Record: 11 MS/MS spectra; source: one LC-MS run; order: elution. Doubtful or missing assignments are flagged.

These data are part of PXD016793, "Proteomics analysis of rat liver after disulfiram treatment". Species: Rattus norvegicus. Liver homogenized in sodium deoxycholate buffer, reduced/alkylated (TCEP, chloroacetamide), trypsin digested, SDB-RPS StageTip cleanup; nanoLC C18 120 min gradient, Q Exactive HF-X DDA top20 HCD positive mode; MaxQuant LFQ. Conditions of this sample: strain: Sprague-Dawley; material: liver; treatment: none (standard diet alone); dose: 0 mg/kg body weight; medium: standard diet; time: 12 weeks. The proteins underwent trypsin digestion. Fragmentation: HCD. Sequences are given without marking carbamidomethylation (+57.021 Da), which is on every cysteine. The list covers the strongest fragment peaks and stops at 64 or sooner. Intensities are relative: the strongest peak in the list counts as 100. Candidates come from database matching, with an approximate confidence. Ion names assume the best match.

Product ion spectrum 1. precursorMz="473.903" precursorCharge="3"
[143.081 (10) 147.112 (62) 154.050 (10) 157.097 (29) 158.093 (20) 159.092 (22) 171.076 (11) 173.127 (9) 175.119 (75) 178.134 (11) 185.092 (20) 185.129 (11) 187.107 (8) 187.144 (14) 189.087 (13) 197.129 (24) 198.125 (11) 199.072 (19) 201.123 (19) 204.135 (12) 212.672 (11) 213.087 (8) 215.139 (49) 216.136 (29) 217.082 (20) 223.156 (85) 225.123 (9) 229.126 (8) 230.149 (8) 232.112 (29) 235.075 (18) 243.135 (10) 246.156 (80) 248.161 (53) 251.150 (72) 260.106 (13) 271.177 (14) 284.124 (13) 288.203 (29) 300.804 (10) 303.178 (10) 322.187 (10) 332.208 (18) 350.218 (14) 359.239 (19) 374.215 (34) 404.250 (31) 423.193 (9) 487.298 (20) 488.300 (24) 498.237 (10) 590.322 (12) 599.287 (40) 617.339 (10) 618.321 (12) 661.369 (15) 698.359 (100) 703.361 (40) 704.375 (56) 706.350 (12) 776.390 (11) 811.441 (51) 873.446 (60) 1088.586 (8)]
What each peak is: 147.11 (y1 +K) | 248.16 (y2 +T) | 404.25 (y4 +GV) | 590.32 (y5 +W) | 661.37 (y6 +A) | 776.39 (y7 +D) | 873.45 (y8 +P) | 1088.59 (y10 +SK) | 185.09 (b2 +PS) | 230.15 (y2-H2O) | 322.19 (y6-H2O++) | 157.10 (a2) | 284.12 (internal PDA) | 159.09 (imm(W))
Candidate sequences:
  PSM(ox)SKPDAWGVTK | 99%
Formula: C62H98N16O20S
Bonds covered: 9 of 12

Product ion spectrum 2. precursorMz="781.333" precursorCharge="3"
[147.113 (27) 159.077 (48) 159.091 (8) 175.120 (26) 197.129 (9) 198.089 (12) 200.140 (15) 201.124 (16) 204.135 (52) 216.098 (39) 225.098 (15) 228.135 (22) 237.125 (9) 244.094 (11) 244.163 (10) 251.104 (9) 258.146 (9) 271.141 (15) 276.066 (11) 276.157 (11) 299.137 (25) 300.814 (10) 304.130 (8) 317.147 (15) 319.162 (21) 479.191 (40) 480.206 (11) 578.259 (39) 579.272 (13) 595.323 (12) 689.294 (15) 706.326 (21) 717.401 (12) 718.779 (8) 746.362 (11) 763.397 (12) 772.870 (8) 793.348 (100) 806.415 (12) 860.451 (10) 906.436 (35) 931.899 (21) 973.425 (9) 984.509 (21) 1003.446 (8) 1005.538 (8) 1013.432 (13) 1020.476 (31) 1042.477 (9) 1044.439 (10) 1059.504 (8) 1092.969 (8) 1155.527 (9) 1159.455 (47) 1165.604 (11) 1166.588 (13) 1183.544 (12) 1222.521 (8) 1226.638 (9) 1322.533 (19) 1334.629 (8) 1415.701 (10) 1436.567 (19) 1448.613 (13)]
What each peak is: 147.11 (y1 +K) | 204.14 (y2 +G) | 319.16 (y3 +D) | 479.19 (y4 +C) | 578.26 (y5 +V) | 706.33 (y6 +Q) | 793.35 (y7 +S) | 906.44 (y8 +L) | 1020.48 (y9 +N) | 1183.54 (y10 +Y) | 1448.61 (y13 +GAD(na)) | 931.90 (y17++) | 1013.43 (y18++ +Y) | 159.08 (b2 +TG) | 216.10 (b3 +G) | 317.15 (b4 +T) | 480.21 (b5 +Y) | 1159.46 (b12) | 1322.53 (b13 +Y) | 1436.57 (b14 +N) | 689.29 (y6-NH3) | 1003.45 (y9-NH3) | 198.09 (b3-H2O) | 299.14 (b4-H2O) | 200.14 (internal NL-CO) | 201.12 (internal LS) | 228.14 (internal NL) | 276.07 (internal CD)
Candidate sequences:
  TGGTYGEDLGADYNLSQVCDGK + a sodium ion in place of a proton (+21.982 Da) (site open) | 90%

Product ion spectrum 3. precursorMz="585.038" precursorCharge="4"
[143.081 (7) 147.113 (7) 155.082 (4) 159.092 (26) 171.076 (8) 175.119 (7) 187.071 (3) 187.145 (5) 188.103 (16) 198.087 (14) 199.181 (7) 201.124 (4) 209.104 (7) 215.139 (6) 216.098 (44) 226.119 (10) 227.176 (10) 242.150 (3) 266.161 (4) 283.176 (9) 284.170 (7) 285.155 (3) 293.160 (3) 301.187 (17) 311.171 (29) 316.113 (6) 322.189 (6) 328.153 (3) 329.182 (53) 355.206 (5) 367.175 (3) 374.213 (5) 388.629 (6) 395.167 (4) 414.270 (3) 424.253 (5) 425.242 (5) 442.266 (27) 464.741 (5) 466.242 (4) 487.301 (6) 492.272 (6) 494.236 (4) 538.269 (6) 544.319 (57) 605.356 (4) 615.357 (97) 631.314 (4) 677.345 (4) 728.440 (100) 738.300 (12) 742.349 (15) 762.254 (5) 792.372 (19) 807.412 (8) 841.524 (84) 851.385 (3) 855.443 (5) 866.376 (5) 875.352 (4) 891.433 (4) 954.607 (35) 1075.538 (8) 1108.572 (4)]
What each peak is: no ion series assigned
Candidate sequences: no confident match

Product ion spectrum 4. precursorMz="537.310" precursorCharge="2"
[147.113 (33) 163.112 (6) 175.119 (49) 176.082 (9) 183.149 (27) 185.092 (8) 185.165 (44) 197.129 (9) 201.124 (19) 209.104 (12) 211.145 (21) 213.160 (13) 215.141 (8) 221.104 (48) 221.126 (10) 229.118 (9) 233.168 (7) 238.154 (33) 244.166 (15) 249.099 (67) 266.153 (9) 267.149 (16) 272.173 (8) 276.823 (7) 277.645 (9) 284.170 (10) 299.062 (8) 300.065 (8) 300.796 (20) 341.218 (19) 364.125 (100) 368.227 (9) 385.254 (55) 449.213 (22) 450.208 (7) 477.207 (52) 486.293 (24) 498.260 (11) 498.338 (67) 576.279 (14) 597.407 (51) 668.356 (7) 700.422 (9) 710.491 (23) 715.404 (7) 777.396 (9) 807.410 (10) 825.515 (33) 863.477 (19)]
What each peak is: 175.12 (y1 +R) | 385.25 (y3 +PI) | 498.34 (y4 +L) | 597.41 (y5 +V) | 710.49 (y6 +L) | 825.52 (y7 +D) | 249.10 (b2 +(pyro)-EH) | 364.13 (b3 +D) | 477.21 (b4 +L) | 576.28 (b5 +V) | 368.23 (y3-NH3) | 221.10 (a2) | 449.21 (a4) | 183.15 (internal LP-CO) | 185.17 (internal LV-CO) | 201.12 (internal DL-CO) | 211.15 (internal LP) | 213.16 (internal LV) | 229.12 (internal DL)
Candidate sequences:
  (pyro)-EHDLVLPIR | 70%

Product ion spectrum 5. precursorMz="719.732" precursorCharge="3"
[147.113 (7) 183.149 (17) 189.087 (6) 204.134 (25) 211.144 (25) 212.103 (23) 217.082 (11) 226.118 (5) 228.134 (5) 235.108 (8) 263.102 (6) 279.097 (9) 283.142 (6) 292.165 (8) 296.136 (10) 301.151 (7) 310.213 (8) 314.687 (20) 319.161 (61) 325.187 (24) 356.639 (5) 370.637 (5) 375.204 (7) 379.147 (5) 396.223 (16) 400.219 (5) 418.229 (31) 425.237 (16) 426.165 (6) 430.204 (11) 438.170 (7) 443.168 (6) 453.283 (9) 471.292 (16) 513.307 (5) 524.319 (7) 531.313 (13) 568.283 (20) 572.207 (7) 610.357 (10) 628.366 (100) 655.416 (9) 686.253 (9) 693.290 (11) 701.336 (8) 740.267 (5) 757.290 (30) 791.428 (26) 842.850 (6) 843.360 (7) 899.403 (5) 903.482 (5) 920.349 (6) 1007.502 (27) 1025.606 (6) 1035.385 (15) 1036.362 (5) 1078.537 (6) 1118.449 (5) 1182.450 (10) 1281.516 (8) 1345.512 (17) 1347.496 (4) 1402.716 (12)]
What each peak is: 147.11 (y1 +K) | 471.29 (y4 +PQV) | 655.42 (y6 +AL) | 1025.61 (y10) | 513.31 (y10++) | 1402.72 (b14) | 453.28 (y4-H2O)
Candidate sequences:
  IKDTGDTILSSPSSVALPQVK as its M+1 isotope | 60%

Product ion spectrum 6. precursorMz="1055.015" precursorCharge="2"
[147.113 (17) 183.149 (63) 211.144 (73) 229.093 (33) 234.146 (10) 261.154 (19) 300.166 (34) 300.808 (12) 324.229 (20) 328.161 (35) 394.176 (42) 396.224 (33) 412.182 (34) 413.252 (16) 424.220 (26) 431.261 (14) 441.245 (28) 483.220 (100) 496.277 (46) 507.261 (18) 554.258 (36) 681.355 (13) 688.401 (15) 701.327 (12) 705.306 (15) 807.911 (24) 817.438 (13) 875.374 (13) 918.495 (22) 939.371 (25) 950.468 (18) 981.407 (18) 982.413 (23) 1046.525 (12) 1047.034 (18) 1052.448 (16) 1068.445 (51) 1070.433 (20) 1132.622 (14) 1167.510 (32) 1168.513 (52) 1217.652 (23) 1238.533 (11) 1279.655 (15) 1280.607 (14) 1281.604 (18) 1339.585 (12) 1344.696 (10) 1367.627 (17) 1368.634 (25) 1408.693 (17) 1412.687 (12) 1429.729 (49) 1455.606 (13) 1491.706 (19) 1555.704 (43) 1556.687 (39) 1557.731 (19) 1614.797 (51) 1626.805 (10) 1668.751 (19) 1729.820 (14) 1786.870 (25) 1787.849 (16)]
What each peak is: 147.11 (y1 +K) | 688.40 (y6) | 817.44 (y7 +E) | 918.50 (y8 +T) | 1132.62 (y10 +TL) | 1279.66 (y11 +M(ox)) | 1408.69 (y12 +E) | 1626.81 (y14 +AF) | 412.18 (b4) | 483.22 (b5 +A) | 554.26 (b6 +A) | 701.33 (b7 +F) | 1344.70 (y12-CH4SO) | 394.18 (b4-H2O) | 300.17 (internal GNK) | 413.25 (internal GNKL)
Candidate sequences:
  (pyro)-ESVNAAFEM(ox)TLTEGNKLEK | 70%

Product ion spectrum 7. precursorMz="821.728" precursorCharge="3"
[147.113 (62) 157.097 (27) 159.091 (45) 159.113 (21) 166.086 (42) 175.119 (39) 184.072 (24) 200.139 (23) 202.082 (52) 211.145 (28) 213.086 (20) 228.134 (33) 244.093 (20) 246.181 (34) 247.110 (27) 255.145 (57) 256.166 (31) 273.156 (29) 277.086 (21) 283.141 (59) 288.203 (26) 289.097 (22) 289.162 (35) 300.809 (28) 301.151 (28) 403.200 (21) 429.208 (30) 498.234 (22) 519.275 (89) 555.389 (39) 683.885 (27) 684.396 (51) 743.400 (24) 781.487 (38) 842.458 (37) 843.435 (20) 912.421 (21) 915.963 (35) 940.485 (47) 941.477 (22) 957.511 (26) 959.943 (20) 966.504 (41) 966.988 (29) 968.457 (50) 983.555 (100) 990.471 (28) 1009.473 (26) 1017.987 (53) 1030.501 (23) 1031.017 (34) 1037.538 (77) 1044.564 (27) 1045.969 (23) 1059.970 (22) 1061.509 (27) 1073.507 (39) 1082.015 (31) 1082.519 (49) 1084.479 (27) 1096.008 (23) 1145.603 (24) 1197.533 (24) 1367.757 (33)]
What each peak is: 147.11 (y1 +K) | 246.18 (y2 +V) | 555.39 (y5 +PLV) | 781.49 (y7 +PE) | 968.46 (y16++) | 1017.99 (y17++ +V) | 1082.02 (y18++ +Q) | 202.08 (b3 +GGS) | 301.15 (b4 +V) | 429.21 (b5 +Q) | 959.94 (y16-NH3++) | 1009.47 (y17-NH3++) | 1073.51 (y18-NH3++) | 184.07 (b3-H2O) | 283.14 (b4-H2O) | 273.16 (a4) | 1082.52 (y18++ 13C)
Candidate sequences:
  GGSVQVLEDQELTCQPEPLVVK + a calcium ion in place of two protons (+37.947 Da) (site open) | 40%

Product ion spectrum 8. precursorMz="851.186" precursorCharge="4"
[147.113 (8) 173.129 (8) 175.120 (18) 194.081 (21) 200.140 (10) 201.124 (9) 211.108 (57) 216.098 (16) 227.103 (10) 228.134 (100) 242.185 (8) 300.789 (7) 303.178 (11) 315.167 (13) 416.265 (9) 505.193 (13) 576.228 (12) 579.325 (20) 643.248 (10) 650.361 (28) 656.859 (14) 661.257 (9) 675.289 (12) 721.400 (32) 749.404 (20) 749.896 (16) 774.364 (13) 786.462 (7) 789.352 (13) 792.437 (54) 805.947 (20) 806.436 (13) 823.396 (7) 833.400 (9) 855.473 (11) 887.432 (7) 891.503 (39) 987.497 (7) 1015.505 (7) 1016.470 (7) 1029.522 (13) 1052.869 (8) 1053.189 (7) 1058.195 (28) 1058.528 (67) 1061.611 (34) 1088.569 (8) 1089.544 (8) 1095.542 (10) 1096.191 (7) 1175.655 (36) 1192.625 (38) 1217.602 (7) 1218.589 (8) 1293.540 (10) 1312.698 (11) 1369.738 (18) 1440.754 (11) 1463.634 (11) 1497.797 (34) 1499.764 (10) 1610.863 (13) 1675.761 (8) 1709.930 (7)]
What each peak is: 175.12 (y1 +R) | 303.18 (y2 +Q) | 416.27 (y3 +L) | 579.33 (y4 +Y) | 650.36 (y5 +A) | 721.40 (y6 +A) | 792.44 (y7 +A) | 891.50 (y8 +V) | 1061.61 (y10 +GL) | 1175.66 (y11 +N) | 1312.70 (y12 +H) | 656.86 (y12++) | 1369.74 (y13 +G) | 1440.75 (y14 +A) | 1497.80 (y15 +G) | 749.40 (y15++) | 1610.86 (y16 +I) | 805.95 (y16++) | 1709.93 (y17 +V) | 855.47 (y17++) | 1192.63 (y23++) | 1058.20 (y31+++) | 228.13 (b2 +VQ) | 315.17 (b3 +S) | 1016.47 (b10) | 211.11 (b2-NH3) | 1095.54 (b11-H2O) | 200.14 (a2) | 216.10 (internal QS) | 227.10 (internal PE) | 242.19 (internal LK) | 505.19 (internal PEYD) | 576.23 (internal PEYDA) | 1058.53 (y31+++ 13C)
Candidate sequences:
  VQSGAN(deam)GCLKPEYDAVVIGAGHNGLVAAAYLQR as its M+2 isotope | 80%
  VQSGANGCLKPEYDAVVIGAGHNGLVAAAYLQR as its M+3 isotope | 10%
Either deamidation, or the instrument picked a heavier isotope.

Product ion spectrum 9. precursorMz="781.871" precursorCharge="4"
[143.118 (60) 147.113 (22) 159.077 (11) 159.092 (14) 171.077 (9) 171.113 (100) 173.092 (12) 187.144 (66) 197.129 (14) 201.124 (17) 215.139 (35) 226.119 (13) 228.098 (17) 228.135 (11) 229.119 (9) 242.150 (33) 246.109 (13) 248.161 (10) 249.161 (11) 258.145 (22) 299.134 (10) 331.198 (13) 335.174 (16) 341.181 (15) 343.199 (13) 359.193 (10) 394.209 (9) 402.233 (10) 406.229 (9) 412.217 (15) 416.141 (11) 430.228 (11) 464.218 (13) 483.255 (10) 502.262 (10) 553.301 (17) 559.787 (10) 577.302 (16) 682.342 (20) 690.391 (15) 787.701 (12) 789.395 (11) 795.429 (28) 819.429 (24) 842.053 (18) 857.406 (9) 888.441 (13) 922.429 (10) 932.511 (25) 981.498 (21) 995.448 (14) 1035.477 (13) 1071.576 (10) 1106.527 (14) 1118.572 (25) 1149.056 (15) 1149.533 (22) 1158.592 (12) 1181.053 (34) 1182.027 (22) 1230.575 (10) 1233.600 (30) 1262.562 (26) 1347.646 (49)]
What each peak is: 147.11 (y1 +K) | 248.16 (y2 +T) | 406.23 (y4 +SA) | 553.30 (y5 +F) | 682.34 (y6 +E) | 795.43 (y7 +L) | 981.50 (y8 +W) | 1118.57 (y9 +H) | 559.79 (y9++) | 1233.60 (y10 +D) | 857.41 (y14++) | 995.45 (y16++ +M(ox)E) | 1181.05 (y20++) | 787.70 (y20+++) | 1262.56 (y21++ +Y) | 842.05 (y21+++) | 1347.65 (y23++ +GL) | 171.11 (b2 +VA) | 242.15 (b3 +A) | 343.20 (b4 +T) | 430.23 (b5 +S) | 1230.58 (y21-CH4SO++) | 412.22 (b5-H2O) | 143.12 (a2) | 402.23 (a5) | 159.08 (internal SA) | 173.09 (internal AT) | 201.12 (internal ID-CO) | 228.10 (internal TSG-H2O) | 228.14 (internal NL) | 229.12 (internal ID) | 246.11 (internal TSG) | 258.15 (internal SGL) | 359.19 (internal TSGL) | 159.09 (imm(W))
Candidate sequences:
  VAATSGLYGSNLM(ox)EHTEIDHWLEFSATK as its M+1 isotope | 85%
  VAATSGLYGSN(deam)LM(ox)EHTEIDHWLEFSATK | 15%
Either deamidation, or the instrument picked a heavier isotope.
Formula: C138H207N35O46S
Bonds covered: 17 of 27

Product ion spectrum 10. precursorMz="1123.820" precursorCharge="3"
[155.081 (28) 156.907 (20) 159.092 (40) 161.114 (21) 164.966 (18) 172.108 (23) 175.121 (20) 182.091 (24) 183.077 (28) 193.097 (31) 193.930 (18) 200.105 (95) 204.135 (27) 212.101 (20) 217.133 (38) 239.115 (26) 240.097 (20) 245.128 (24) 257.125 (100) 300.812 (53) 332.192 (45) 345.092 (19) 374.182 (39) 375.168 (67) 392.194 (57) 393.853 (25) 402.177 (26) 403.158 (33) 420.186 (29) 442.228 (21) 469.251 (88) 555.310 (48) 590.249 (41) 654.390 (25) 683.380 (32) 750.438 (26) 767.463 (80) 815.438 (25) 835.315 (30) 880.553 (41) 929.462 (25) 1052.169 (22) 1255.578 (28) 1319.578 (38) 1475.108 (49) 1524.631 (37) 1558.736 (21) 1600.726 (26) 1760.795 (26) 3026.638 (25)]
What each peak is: 204.14 (y2 +GK) | 332.19 (y3 +Q) | 469.25 (y4 +H) | 683.38 (y6 +TI) | 929.46 (y8 +DM) | 1319.58 (y11 +GWM(ox)) | 200.11 (b2 +QA) | 257.13 (b3 +G) | 420.19 (b4 +Y) | 182.09 (b2-H2O) | 183.08 (b2-NH3) | 239.12 (b3-H2O) | 240.10 (b3-NH3) | 402.18 (b4-H2O) | 403.16 (b4-NH3) | 172.11 (a2) | 392.19 (a4) | 590.25 (internal PFTED) | 159.09 (imm(W))
Candidate sequences:
  QAGYPFTEDMNGFQQEGFGWM(ox)DMTIHQGK as its M+3 isotope | 70%
  QAGYPFTEDMNGFQQEGFGW(ox)MDMTIHQGK as its M+3 isotope | 5%
  QAGYPFTEDMNGFQQEGFGWMDM(ox)TIHQGK as its M+3 isotope | 5%
  QAGYPFTEDMN(deam)GFQQEGFGWM(ox)DMTIHQGK as its M+2 isotope | 5%

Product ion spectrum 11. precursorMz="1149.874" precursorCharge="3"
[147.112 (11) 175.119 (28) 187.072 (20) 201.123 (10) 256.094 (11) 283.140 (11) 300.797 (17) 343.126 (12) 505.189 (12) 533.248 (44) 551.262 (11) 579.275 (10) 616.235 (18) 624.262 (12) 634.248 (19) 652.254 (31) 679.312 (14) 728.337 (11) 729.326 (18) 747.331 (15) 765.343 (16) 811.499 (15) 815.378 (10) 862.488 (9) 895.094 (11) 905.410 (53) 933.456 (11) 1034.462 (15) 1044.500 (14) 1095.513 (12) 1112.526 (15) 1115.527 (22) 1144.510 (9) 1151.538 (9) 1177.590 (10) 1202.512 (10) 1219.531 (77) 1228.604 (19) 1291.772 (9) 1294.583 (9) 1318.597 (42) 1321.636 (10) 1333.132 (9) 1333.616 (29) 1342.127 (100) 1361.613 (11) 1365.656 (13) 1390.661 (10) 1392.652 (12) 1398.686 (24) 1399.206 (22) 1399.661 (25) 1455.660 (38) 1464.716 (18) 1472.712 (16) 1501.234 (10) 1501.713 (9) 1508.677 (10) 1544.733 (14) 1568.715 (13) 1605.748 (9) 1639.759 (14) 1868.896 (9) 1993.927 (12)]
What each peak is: 175.12 (y1 +R) | 551.26 (y4 +W(ox)SS) | 679.31 (y5 +Q) | 905.41 (y7 +PE) | 1034.46 (y8 +E) | 1219.53 (y10 +GQ) | 1318.60 (y11 +V) | 1455.66 (y12 +H) | 728.34 (y12++) | 1568.72 (y13 +I) | 1639.76 (y14 +A) | 1868.90 (y16 +TQ) | 1112.53 (y19++ +HFA) | 1342.13 (y23++) | 1398.69 (y24++ +L) | 187.07 (b2 +DA) | 505.19 (b6) | 652.25 (b7 +F) | 765.34 (b8 +L) | 1361.61 (b13) | 1508.68 (b14 +F) | 533.25 (y4-H2O) | 1144.51 (y9-H2O) | 1202.51 (y10-NH3) | 1333.13 (y23-H2O++) | 1333.62 (y23-NH3++) | 256.09 (b3-H2O) | 343.13 (b4-H2O) | 634.25 (b7-H2O) | 747.33 (b8-H2O) | 624.26 (a7)
Candidate sequences:
  DASSSGFLPSFQHFATQAIHVGQEPEQW(ox)SSR | 70%